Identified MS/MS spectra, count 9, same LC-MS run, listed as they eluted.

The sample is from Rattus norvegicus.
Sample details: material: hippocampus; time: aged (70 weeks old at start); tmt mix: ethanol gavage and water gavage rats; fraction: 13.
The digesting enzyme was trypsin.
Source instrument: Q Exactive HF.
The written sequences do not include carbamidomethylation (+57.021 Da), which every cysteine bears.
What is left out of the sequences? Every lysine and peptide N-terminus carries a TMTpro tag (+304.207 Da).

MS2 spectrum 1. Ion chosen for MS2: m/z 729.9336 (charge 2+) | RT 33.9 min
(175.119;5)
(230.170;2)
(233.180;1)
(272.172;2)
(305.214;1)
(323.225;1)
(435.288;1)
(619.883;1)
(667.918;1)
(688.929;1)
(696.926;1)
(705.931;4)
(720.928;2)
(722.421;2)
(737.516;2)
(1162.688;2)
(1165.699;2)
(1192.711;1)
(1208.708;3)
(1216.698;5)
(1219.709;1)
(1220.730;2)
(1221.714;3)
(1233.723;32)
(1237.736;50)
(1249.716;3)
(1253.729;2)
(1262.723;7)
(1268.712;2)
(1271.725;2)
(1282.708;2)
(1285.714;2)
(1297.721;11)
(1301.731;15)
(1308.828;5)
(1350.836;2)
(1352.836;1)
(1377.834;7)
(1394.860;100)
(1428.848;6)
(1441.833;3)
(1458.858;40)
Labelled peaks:
175.119	y1
305.214	intact tag
720.928	parent-H2O²⁺
737.516	b1
1458.858	parent
Top candidate: KLTGM[Oxidation]ER
Certainty: high

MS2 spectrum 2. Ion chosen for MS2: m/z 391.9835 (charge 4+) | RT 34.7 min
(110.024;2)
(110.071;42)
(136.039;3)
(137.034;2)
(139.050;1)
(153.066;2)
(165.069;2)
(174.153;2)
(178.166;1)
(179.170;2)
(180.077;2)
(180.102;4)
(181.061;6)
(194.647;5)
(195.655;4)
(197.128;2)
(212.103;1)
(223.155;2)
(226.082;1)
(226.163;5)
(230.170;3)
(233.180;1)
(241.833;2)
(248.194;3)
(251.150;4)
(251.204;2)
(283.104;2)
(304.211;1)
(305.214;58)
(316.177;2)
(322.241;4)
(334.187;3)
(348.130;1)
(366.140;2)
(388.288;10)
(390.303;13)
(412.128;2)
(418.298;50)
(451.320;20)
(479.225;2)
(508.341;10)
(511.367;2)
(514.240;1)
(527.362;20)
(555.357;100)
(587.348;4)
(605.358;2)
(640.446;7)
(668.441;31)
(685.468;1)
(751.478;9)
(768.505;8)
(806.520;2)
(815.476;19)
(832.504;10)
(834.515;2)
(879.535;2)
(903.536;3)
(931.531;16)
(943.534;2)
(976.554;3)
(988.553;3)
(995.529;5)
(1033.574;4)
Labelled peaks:
110.071	Imm-H
223.155	int HL-CO
226.163	y1²⁺
251.150	int HL
305.214	intact tag
390.303	a1
418.298	b1
451.320	y1
508.341	y2
527.362	a2
555.357	b2
605.358	y3-NH3
640.446	a3
668.441	b3
751.478	b4-CH4SO
815.476	b4
879.535	b5-CH4SO
943.534	b5
Top candidate: IHLM[Oxidation]QNGK
Certainty: very high

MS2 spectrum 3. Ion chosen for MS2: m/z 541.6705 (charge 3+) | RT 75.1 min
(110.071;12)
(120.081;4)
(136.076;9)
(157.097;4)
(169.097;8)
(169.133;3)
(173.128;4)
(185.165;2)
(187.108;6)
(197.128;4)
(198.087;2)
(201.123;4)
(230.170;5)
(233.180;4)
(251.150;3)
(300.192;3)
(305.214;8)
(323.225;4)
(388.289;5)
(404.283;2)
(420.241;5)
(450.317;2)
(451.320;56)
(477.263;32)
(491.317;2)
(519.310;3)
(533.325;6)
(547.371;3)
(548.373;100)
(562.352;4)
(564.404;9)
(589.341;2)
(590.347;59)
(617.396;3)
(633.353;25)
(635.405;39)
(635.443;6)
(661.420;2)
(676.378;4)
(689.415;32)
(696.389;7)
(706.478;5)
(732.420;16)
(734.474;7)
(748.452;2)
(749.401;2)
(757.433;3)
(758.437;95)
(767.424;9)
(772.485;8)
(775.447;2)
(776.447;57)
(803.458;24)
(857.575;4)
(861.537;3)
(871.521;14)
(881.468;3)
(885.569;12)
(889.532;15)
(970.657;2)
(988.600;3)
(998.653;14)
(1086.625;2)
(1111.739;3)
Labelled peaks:
169.097	int VS-H2O
173.128	int SL-CO
187.108	int VS
201.123	int SL
300.192	int IVS
305.214	intact tag
451.320	y1
477.263	b2
548.373	y2
562.352	a3
590.347	b3
617.396	y3-H2O
635.405	y3
661.420	a4
689.415	b4
734.474	y4
748.452	a5
758.437	b5-H2O
776.447	b5
861.537	a6
871.521	b6-H2O
889.532	b6
988.600	b7
Top candidate: GDIVSLVSPK
Certainty: very high

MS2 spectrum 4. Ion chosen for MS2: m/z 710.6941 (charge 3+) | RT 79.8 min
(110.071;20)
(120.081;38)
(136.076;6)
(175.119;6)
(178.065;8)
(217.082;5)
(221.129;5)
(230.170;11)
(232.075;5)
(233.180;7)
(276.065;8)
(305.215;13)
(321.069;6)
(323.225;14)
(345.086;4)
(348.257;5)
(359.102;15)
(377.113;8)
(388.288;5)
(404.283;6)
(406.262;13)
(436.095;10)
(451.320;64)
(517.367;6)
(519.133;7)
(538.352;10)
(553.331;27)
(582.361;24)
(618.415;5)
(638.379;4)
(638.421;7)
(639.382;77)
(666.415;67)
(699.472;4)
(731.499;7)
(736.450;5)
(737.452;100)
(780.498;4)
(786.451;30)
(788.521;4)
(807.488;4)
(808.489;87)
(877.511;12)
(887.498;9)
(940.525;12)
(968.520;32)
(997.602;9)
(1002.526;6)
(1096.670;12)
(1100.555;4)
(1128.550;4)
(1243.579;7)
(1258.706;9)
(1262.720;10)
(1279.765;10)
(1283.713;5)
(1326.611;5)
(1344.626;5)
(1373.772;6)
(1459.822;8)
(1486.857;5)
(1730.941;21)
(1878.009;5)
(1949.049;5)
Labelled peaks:
120.081	Imm-F
217.082	int DT
232.075	int AC
276.065	int CD
305.215	intact tag
321.069	int CC
359.102	int CDT-H2O
377.113	int CDT
406.262	b1
436.095	int CCD
451.320	y1
553.331	b2
582.361	y2
638.421	a3
639.382	y3
666.415	b3
737.452	b4
780.498	a5
786.451	y4
808.489	b5
887.498	y5
940.525	a6
968.520	b6
1002.526	y6
1100.555	a7
1128.550	b7
1243.579	b8
1326.611	b9-H2O
1344.626	b9
Top candidate: TFLAACCDTFGMK
Certainty: very high

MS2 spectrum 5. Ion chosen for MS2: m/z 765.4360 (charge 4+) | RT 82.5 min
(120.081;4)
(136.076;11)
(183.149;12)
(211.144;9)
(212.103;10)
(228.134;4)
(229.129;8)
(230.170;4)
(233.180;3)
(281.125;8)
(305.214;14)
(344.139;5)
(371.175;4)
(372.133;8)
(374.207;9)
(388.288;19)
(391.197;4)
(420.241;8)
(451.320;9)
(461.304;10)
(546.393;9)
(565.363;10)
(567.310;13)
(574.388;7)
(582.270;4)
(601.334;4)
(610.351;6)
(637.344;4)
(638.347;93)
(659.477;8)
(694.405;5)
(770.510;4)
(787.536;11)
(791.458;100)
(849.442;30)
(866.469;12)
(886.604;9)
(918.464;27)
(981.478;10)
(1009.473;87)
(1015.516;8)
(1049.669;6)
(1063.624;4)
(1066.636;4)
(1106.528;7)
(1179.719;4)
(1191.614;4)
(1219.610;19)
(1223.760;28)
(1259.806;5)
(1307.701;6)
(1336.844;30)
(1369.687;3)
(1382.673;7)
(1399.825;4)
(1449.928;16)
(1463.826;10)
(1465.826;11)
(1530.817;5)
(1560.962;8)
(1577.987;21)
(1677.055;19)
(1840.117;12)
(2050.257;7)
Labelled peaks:
120.081	Imm-F
136.076	Imm-Y
183.149	int PL-CO
211.144	int PL
212.103	int PN
228.134	int VQ
305.214	intact tag
371.175	int CPL
372.133	int PNC
374.207	int PLY
391.197	int YVQ
420.241	b1
451.320	y1
546.393	int LK
565.363	y2
567.310	b2
582.270	int PNCPL
601.334	int PLYVQ
610.351	a3
638.347	b3
659.477	int ILK
694.405	y3
787.536	int QILK
791.458	y4
849.442	b5
981.478	a6
1009.473	b6
1106.528	b7
1191.614	a8
1219.610	b8
1223.760	y5
1336.844	y6
1382.673	b9
1449.928	y7
1560.962	y8-NH3
1577.987	y8
1677.055	y9
1840.117	y10
2050.257	y12
Top candidate: DFAPNCPLYVQILKPENK
Certainty: very high

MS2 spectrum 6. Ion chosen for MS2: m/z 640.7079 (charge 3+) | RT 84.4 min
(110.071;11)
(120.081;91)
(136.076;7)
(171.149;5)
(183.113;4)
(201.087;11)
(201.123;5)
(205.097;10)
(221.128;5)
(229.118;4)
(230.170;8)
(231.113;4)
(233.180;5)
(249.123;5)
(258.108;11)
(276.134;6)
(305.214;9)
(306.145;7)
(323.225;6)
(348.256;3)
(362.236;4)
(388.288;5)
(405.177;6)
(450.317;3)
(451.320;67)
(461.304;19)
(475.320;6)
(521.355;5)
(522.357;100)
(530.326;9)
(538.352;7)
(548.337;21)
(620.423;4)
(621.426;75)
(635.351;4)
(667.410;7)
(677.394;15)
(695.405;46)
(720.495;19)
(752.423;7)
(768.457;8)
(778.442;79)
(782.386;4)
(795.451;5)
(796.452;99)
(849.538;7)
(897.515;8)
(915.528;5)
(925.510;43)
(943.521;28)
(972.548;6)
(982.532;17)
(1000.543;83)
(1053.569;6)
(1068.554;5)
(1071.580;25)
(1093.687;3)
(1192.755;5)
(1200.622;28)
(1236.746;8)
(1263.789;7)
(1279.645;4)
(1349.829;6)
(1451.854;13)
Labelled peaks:
120.081	Imm-F
201.087	int AE
201.123	int EV-CO
205.097	int FG
221.128	int FT-CO
229.118	int EV
231.113	int FT-H2O
249.123	int FT
258.108	int GAE
276.134	int FGA
305.214	intact tag
306.145	int TFG
362.236	b1
405.177	int FGAE
451.320	y1
461.304	b2
522.357	y2
530.326	b3-H2O
548.337	b3
621.426	y3
667.410	a4
677.394	b4-H2O
695.405	b4
720.495	y4
768.457	a5
778.442	b5-H2O
796.452	b5
849.538	y5
915.528	a6
925.510	b6-H2O
943.521	b6
972.548	a7
982.532	b7-H2O
1000.543	b7
1053.569	b8-H2O
1071.580	b8
1200.622	b9
Top candidate: GVSFTFGAEVVAK
Certainty: very high

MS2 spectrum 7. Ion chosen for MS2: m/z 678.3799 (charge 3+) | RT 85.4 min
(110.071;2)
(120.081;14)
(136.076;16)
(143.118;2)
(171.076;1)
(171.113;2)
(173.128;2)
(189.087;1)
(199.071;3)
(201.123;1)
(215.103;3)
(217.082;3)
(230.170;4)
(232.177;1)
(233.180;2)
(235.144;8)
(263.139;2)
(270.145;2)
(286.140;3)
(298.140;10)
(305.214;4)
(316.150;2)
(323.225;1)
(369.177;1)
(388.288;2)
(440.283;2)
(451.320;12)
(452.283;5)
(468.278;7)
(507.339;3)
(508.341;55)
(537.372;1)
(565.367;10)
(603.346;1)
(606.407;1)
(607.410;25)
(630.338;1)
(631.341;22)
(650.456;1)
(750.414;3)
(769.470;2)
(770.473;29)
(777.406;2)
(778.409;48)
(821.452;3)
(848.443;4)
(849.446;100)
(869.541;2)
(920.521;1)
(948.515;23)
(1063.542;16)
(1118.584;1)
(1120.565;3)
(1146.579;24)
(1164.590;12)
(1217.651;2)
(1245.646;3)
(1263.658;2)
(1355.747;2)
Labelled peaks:
120.081	Imm-F
136.076	Imm-Y
143.118	int AV-CO
171.113	int AV
173.128	int TV-CO
189.087	int DT-CO
199.071	int DT-H2O
201.123	int TV
215.103	int VD
217.082	int DT
235.144	int VY-CO
263.139	int VY
286.140	int AVD
298.140	int VDT-H2O
305.214	intact tag
316.150	int VDT
440.283	a1
451.320	y1
468.278	b1
508.341	y2
603.346	a2
607.410	y3
631.341	b2
750.414	a3
770.473	y4
778.409	b3
821.452	a4
849.446	b4
869.541	y5
920.521	a5
948.515	b5
1063.542	b6
1146.579	b7-H2O
1164.590	b7
1245.646	b8-H2O
1263.658	b8
Top candidate: YYFAVDTVYVGK
Certainty: very high

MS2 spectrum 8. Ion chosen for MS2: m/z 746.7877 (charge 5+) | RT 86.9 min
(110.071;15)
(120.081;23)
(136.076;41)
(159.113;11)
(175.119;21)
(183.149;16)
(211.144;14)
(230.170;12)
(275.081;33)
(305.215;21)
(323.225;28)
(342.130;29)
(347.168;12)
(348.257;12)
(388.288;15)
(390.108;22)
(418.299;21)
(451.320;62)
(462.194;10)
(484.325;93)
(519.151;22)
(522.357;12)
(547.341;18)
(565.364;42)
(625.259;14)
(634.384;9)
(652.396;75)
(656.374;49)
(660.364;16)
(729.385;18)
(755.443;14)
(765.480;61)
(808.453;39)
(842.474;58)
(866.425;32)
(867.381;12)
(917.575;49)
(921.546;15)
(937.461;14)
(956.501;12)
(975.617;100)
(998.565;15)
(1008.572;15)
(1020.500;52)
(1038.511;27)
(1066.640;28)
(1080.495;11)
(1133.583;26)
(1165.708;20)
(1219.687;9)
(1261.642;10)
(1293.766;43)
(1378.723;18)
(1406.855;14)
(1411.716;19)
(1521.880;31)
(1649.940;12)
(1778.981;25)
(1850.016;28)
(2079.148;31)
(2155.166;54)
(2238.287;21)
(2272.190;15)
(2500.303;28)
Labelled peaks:
136.076	Imm-Y
175.119	y1
305.215	intact tag
347.168	y3
1066.640	b4
1165.708	b5
1293.766	b6
1406.855	b7
1521.880	b8
1649.940	b9
1778.981	b10
1850.016	b11
Top candidate: KDVDVQIDQEAYLPEDIAGGVEIYNGDR
Certainty: high

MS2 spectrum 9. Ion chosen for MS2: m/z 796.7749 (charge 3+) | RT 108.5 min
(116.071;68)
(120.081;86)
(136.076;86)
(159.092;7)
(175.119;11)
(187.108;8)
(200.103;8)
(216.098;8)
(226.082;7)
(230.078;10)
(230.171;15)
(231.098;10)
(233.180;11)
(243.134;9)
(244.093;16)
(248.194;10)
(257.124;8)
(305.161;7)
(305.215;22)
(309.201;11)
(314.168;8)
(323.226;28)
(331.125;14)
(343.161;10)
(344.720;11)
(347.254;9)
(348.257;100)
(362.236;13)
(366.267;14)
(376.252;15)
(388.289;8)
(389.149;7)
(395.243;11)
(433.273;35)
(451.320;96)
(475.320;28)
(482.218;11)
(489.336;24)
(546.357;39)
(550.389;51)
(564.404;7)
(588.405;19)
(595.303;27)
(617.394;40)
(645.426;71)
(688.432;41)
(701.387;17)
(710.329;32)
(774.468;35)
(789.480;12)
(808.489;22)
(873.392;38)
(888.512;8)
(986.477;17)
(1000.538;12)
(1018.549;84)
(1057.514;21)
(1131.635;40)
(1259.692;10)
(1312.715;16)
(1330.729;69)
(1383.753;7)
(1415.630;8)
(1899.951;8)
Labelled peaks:
116.071	y1
120.081	Imm-F
187.108	y2
216.098	int TGG
230.078	int GGD
257.124	int AGGA
305.215	intact tag
331.125	int TGGD
343.161	int GGDI
348.257	a1
376.252	b1
489.336	b2
617.394	b3
688.432	b4
789.480	b5
1000.538	b8-H2O
1018.549	b8
1131.635	b9
1259.692	b10
1312.715	b11-H2O
1330.729	b11
1383.753	b12-H2O
Top candidate: ALQATGGDIQAALELIFAGGAP
Certainty: very high